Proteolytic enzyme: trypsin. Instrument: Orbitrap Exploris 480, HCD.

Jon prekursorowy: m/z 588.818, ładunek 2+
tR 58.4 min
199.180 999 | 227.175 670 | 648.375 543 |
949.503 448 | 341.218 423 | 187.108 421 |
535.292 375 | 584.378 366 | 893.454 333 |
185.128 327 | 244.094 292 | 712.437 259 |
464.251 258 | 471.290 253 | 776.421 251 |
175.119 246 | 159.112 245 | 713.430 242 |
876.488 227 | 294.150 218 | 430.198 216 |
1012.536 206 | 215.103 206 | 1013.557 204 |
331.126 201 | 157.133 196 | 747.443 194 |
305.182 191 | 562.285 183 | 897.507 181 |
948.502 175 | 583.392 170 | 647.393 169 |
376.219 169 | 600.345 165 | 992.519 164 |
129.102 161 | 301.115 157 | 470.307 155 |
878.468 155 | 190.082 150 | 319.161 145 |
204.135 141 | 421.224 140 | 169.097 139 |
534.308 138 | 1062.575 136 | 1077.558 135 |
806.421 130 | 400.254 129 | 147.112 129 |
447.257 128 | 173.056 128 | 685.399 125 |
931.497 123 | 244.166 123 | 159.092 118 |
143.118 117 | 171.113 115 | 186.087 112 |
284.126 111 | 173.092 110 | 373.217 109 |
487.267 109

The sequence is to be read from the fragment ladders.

Neutral mass 1175.621 Da (precursor m/z 588.818, 2+).

y series, C-terminal end first, starting from the mass of water plus a proton (19.018):
y1 147.112: +128.094 = K
y2 294.150: +147.038 = M(+15.99)
y4 464.251: +170.101 = a gap that could be A + V, or G + L/I
y5 535.292: +71.041 = A
y6 648.375: +113.083 = L/I
y7 747.443: +99.068 = V
y? 1077.558: +330.115 = an unread stretch
From the end of the y ladder to the whole peptide (MH+): 99.07 = V

b ladder, read from the N-terminal end, beginning with a proton (1.007):
b2 187.108: +186.101 = a gap that could be S + V
b4 430.198: +243.090 = a gap that could be D + Q, or E + N, or G + W

Across the two ladders, b 187.108 to the complement of y 1077.558: 87.03 = S

Putting the steps together: VS[gap 243.090]VLA[gap 170.101]M[Oxidation]K. This is not a full sequence. Read L as L or I.

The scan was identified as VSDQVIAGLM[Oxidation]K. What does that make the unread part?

Gap 243.090 -> DQ (243.086)
Gap 170.101 -> GL (170.106)
Peptide mass: 1175.622 Da (calculated).

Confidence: firm
Identified fragments: 129.102 is y1-H2O, 147.112 is y1, 159.112 is a2, 169.097 is b2-H2O, 187.108 is b2, 284.126 is b3-H2O, 294.150 is y2, 331.126 is int. SDQ, 341.218 is int. QVI, 400.254 is y4-CH4SO, 430.198 is b4, 464.251 is y4, 471.290 is y5-CH4SO, 535.292 is y5, 584.378 is y6-CH4SO, 648.375 is y6, 747.443 is y7, 1013.557 is y10-CH4SO, 1077.558 is y10
Further peaks fit a co-eluting peptide: ILATTLDAATGK [z=2] - 204.135 is y2, 227.175 is b2, 305.182 is y3, 376.219 is y4, 447.257 is y5, 562.285 is y6, 948.502 is y10